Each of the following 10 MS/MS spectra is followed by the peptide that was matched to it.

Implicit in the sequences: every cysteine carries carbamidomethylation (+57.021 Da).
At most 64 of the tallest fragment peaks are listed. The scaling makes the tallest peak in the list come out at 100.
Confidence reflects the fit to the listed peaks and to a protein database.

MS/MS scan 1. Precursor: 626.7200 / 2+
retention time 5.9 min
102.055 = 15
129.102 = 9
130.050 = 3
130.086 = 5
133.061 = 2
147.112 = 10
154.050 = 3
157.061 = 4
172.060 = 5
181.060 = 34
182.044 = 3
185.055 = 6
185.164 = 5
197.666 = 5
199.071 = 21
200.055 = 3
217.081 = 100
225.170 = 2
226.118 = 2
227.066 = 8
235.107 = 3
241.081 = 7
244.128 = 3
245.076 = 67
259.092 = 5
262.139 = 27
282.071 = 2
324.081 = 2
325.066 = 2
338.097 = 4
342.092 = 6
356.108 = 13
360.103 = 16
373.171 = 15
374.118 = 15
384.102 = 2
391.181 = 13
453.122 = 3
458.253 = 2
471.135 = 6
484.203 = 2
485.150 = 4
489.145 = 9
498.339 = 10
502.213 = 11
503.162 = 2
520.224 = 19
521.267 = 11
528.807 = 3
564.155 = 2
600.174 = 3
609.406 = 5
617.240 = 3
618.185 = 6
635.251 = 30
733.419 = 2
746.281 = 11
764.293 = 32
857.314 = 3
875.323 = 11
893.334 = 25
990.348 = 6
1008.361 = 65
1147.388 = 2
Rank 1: DEDEEDEEDK - 99%
Marked peaks:
  102.055 immonium E
  129.102 y1-18
  130.086 y1-17
  147.112 y1
  217.081 a2
  227.066 b2-18
  241.081 internal EE-18
  244.128 y2-18
  245.076 b2
  259.092 internal EE
  262.139 y2
  342.092 b3-18
  356.108 internal EDE-18
  360.103 b3
  373.171 y3-18
  374.118 internal EDE
  391.181 y3
  471.135 b4-18
  489.145 b4
  502.213 y4-18
  503.162 internal EDEE
  520.224 y4
  600.174 b5-18
  617.240 y5-18
  618.185 b5
  635.251 y5
  746.281 y6-18
  764.293 y6
  875.323 y7-18
  893.334 y7
  990.348 y8-18
  1008.361 y8

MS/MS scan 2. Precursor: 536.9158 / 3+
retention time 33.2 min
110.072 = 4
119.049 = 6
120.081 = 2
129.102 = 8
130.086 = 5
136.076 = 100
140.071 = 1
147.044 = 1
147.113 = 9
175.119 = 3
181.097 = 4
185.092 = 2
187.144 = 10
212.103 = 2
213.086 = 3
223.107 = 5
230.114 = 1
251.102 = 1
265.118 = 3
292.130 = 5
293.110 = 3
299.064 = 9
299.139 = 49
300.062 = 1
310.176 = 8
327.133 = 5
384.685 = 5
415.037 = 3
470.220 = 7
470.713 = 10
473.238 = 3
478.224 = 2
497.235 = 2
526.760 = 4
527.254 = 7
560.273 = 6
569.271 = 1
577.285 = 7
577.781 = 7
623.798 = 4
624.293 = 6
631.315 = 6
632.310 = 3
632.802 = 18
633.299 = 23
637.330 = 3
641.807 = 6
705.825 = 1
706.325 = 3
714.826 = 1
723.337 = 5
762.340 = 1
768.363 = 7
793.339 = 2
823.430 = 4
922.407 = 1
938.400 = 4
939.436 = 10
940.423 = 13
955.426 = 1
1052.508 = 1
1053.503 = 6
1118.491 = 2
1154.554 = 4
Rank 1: YYQTIGN(deam)HASYYK - 95%
Marked peaks:
  110.072 immonium H
  129.102 y1-18
  130.086 y1-17
  136.076 immonium Y
  147.113 y1
  212.103 internal QT-18
  223.107 internal SY-28
  230.114 internal QT
  251.102 internal SY
  292.130 internal YQ
  299.139 a2
  310.176 y2
  327.133 b2
  384.685 y6^2
  470.713 y8^2
  473.238 y3
  527.254 y9^2
  560.273 y4
  569.271 y10-17^2
  577.781 y10^2
  631.315 y5
  632.802 y11-18^2
  633.299 y11-17^2
  641.807 y11^2
  714.826 y12-17^2
  723.337 y12^2
  768.363 y6
  922.407 y8-18
  940.423 y8
  1053.503 y9
  1118.491 b10-18
  1154.554 y10

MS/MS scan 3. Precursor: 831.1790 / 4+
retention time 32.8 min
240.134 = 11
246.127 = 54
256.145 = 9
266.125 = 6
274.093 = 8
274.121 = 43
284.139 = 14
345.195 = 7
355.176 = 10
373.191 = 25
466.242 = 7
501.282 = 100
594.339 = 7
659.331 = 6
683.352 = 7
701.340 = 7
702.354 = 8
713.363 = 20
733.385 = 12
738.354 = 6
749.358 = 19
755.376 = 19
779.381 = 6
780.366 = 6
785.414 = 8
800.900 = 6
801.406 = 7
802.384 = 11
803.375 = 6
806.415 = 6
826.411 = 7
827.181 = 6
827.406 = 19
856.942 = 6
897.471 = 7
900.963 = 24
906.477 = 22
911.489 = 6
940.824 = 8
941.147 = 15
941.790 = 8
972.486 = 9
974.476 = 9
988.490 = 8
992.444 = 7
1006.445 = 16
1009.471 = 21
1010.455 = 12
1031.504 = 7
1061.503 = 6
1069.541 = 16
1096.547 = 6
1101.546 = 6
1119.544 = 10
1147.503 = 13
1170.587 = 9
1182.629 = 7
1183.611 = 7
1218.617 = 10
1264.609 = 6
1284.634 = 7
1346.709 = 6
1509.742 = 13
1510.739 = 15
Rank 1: CLVEKGDVAFVKHQTVPQNTGGKNPDPWAK at M+1 - 90%
Marked peaks:
  246.127 a2
  256.145 internal PW-28
  266.125 internal HQ
  274.121 b2
  284.139 internal PW
  345.195 a3
  355.176 b3-18
  373.191 b3
  466.242 internal HQTV
  501.282 y4
  713.363 y6
  733.385 b13-18^2
  755.376 y14^2
  802.384 b7
  806.415 b14^2
  827.406 y7
  856.942 b15^2
  897.471 b16-18^2
  906.477 b16^2
  972.486 b9
  1069.541 y10
  1101.546 b10-18
  1119.544 b10
  1170.587 y11
  1183.611 b22^2
  1218.617 b11
  1284.634 y12
  1346.709 b12
  1509.742 y14
  1510.739 y14 M+1

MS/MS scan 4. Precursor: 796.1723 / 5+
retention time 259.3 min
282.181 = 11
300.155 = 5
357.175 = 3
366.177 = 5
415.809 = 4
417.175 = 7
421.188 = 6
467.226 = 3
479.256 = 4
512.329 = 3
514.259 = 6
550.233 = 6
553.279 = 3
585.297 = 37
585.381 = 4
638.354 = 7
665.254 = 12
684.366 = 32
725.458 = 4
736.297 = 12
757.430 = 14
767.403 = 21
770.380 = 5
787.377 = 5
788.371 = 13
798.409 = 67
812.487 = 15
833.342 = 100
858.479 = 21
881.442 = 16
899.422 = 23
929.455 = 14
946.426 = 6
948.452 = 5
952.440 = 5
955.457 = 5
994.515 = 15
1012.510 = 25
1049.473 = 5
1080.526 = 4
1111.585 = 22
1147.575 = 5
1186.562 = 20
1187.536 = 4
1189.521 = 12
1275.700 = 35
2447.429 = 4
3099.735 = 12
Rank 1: ERVEAVNMAEGIIHDTETKMEEFKDQLPADECNK - 90%
Marked peaks:
  282.181 internal LPA
  300.155 internal VEA
  357.175 internal DQL
  366.177 internal IHD
  417.175 y7^2
  421.188 y3
  467.226 internal IHDT
  514.259 b4
  550.233 y4
  585.297 b5
  665.254 y5
  684.366 b6
  736.297 y6
  788.371 y13-18^2
  798.409 b7
  833.342 y7
  929.455 b8
  946.426 y8
  1186.562 b11
  1189.521 y10

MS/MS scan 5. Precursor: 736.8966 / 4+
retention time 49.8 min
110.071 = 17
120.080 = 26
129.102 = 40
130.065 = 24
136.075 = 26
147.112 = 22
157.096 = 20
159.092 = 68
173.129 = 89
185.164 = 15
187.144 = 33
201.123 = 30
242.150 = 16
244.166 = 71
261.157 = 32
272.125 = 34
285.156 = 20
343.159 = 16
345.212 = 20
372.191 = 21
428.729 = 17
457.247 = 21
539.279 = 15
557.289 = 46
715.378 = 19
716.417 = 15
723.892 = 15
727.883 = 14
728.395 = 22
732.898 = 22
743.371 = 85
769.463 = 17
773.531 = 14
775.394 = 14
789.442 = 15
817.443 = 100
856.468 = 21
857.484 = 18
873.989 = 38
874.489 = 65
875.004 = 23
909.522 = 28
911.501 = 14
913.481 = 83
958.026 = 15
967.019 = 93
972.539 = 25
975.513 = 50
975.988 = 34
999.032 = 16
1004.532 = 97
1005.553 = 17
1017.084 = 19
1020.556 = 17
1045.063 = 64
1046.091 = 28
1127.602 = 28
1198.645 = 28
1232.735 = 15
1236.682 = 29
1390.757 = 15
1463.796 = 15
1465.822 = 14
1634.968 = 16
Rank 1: (ac)-KGTDLWLGVDALGLNIYEKDDKLTPK - 90%
Marked peaks:
  129.102 y1-18
  136.075 immonium Y
  147.112 y1
  157.096 internal GV
  159.092 immonium W
  242.150 internal ALG
  244.166 y2
  272.125 internal GVD
  285.156 internal GLN
  345.212 y3
  372.191 b6^2
  428.729 b7^2
  457.247 b8^2
  539.279 b5-18
  557.289 b5
  715.378 a6
  723.892 y12-17^2
  732.898 b14-17^2
  743.371 b6
  817.443 y14^2
  856.468 b7
  873.989 y15^2
  874.489 y15^2 M+1
  909.522 y16^2
  913.481 b8
  958.026 y17-18^2
  967.019 y17^2
  1045.063 y19^2
  1463.796 y12

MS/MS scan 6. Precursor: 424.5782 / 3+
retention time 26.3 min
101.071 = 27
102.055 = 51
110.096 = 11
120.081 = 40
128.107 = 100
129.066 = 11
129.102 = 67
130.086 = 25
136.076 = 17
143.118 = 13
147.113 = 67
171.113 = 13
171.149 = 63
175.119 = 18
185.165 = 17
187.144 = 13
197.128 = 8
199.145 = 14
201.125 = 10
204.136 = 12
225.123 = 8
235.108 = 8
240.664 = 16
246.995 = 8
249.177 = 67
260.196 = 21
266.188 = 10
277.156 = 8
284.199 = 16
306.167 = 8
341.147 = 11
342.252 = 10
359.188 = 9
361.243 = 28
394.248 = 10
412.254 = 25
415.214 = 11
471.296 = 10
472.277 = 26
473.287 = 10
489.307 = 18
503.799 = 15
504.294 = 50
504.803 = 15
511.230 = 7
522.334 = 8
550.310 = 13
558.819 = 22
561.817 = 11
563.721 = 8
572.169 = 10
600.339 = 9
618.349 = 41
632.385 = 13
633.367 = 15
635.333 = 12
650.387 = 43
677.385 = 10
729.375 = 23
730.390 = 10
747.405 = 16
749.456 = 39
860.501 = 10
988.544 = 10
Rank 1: (ac)-LKQIEEQTIK - 99%
Marked peaks:
  101.071 immonium Q
  102.055 immonium E
  128.107 a1
  129.102 y1-18
  130.086 y1-17
  147.113 y1
  260.196 y2
  266.188 b2-18
  284.199 b2
  361.243 y3
  394.248 b3-18
  412.254 b3
  471.296 y4-18
  472.277 y4-17
  489.307 y4
  550.310 y9-17^2
  558.819 y9^2
  600.339 y5-18
  618.349 y5
  729.375 y6-18
  988.544 y8

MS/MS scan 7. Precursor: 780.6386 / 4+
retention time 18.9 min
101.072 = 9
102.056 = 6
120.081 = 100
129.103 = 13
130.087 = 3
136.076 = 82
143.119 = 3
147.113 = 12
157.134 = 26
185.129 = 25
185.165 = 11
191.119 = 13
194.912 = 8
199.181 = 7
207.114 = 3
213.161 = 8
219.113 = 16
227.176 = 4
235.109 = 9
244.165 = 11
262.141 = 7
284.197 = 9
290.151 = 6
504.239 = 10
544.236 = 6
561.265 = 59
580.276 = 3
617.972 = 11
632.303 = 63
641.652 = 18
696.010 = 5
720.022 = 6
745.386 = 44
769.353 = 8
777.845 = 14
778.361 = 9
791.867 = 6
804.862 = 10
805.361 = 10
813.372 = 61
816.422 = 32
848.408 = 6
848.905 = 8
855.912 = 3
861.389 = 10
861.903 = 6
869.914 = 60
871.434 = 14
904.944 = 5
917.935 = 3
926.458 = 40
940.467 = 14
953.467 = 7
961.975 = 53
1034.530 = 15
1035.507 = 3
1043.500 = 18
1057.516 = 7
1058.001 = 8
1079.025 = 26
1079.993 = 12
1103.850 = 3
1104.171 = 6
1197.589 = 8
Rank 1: (carb)-TAQEGDHGSHVYTKALLAYAFALAGNQDK - 95%
Marked peaks:
  101.072 immonium Q
  102.056 immonium E
  120.081 immonium F
  129.103 y1-18
  130.087 y1-17
  136.076 immonium Y
  147.113 y1
  157.134 internal AL-28
  185.129 internal AL
  191.119 internal AF-28
  199.181 internal LL-28
  207.114 internal AY-28
  219.113 internal AF
  227.176 internal LL
  235.109 internal AY
  262.141 y2
  290.151 internal AFA
  504.239 y4
  544.236 y5-17
  561.265 y5
  580.276 b16^3
  617.972 b17^3
  632.303 y6
  641.652 b18^3
  696.010 b19^3
  745.386 y7
  777.845 b14^2
  804.862 b15-17^2
  805.361 b15-17^2 M+1
  813.372 b15^2
  816.422 y8
  861.389 b16-17^2
  869.914 b16^2
  917.935 b17-17^2
  926.458 b17^2
  953.467 b27^3
  961.975 b18^2
  1034.530 y10
  1043.500 b19^2
  1079.025 b20^2
  1197.589 y11

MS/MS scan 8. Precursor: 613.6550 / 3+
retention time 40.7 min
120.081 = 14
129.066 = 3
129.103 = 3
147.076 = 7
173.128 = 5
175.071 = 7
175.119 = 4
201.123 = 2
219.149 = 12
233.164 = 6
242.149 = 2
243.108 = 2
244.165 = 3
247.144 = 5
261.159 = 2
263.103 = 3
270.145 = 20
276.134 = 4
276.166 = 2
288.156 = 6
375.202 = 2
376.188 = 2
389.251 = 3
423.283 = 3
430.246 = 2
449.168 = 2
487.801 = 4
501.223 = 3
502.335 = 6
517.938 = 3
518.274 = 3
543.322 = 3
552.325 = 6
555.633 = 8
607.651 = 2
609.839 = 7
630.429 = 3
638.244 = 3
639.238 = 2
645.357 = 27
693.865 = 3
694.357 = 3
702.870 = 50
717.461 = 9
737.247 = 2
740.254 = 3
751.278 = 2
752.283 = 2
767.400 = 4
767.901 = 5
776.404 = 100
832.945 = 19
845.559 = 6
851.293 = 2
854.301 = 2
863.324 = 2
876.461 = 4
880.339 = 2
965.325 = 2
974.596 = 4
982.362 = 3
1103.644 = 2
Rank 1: SSIFDADEEKSKLLTR - 99%
Marked peaks:
  120.081 immonium F
  147.076 a2
  173.128 internal SI-28
  175.071 b2
  175.119 y1
  201.123 internal SI
  233.164 internal IF-28
  261.159 internal IF
  263.103 internal FD
  270.145 b3-18
  276.166 y2
  288.156 b3
  376.188 internal IFD
  389.251 y3
  423.283 y7^2
  449.168 internal FDAD
  487.801 y8^2
  502.335 y4
  517.938 y13^3
  518.274 y13^3 M+1
  543.322 y9-18^2
  552.325 y9^2
  555.633 y14^3
  607.651 prec-18^3
  609.839 y10^2
  630.429 y5
  645.357 y11^2
  693.865 y12-18^2
  694.357 y12-17^2
  702.870 y12^2
  717.461 y6
  767.400 y13-18^2
  767.901 y13-18^2 M+1
  776.404 y13^2
  832.945 y14^2
  845.559 y7
  876.461 y15^2
  974.596 y8
  1103.644 y9

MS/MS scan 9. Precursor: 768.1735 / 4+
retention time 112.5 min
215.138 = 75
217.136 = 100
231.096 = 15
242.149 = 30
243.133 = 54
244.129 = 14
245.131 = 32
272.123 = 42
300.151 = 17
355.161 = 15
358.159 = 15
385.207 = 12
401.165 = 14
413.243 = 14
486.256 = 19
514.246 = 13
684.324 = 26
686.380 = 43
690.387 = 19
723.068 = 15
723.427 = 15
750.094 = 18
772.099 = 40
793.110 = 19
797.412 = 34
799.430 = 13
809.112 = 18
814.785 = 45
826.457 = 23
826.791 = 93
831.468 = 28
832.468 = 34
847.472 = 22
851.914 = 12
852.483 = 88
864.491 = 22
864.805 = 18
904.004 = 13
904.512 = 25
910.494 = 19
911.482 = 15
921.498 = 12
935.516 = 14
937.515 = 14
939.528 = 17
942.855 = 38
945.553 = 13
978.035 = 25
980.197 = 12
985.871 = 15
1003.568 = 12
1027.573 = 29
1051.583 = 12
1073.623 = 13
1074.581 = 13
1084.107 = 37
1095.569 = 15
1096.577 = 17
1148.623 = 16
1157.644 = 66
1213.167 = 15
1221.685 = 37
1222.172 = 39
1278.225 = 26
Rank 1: IEDGVLQFLVLLVAGRSSDRVDGPASNLK at M+1 - 90%
Marked peaks:
  215.138 a2
  242.149 internal LQ
  243.133 b2
  272.123 internal DGV
  358.159 b3
  385.207 internal DGVL
  401.165 internal EDGV
  486.256 a5
  514.246 b5
  686.380 y7
  723.068 y21^3
  772.099 y22^3
  814.785 y23^3
  852.483 y24^3
  904.512 y26^3
  921.498 y18^2
  942.855 y27^3
  978.035 y19^2
  985.871 y28^3
  1027.573 y20^2
  1084.107 y21^2
  1148.623 y22-18^2
  1157.644 y22^2
  1213.167 y23-17^2
  1221.685 y23^2
  1278.225 y24^2

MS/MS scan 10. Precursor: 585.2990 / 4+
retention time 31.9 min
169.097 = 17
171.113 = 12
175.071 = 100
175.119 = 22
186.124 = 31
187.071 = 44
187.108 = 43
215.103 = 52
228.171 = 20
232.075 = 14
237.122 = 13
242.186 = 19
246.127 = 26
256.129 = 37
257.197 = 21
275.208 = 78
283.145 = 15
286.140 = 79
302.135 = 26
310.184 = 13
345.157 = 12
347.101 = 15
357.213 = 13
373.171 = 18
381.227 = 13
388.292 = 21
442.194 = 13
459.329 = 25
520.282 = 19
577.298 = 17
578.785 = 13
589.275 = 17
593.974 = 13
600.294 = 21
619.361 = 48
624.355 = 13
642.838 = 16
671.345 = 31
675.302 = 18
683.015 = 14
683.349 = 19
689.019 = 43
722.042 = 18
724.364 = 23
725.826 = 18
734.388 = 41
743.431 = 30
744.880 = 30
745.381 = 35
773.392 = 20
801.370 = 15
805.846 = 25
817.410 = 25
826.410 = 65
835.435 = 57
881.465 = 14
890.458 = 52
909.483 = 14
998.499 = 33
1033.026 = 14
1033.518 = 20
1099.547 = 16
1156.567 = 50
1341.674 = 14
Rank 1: SSVDAVKYFGKGTYTDCAIKK - 99%
Marked peaks:
  169.097 internal SV-18
  171.113 internal AV
  175.071 b2
  186.124 internal GK
  187.071 internal DA
  187.108 internal SV
  215.103 internal VD
  228.171 internal VK
  232.075 internal CA
  242.186 internal IK
  256.129 b3-18
  257.197 y2-18
  275.208 y2
  286.140 internal VDA
  302.135 internal SVD
  310.184 y5^2
  345.157 internal CAI
  347.101 internal DCA
  373.171 internal SVDA
  388.292 y3
  442.194 b5-18
  459.329 y4
  578.785 y10^2
  593.974 y15^3
  619.361 y5
  642.838 y11^2
  671.345 y12^2
  689.019 y18^3
  722.042 y19^3
  734.388 y6
  744.880 y13^2
  745.381 y13^2 M+1
  826.410 y14^2
  835.435 y7
  890.458 y15^2
  998.499 y8
  1033.026 y18^2
  1033.518 y18^2 M+1
  1099.547 y9
  1156.567 y10
  1341.674 y12

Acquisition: Organism: Homo sapiens. Digestion of the proteins employed trypsin. The data were collected using HCD fragmentation.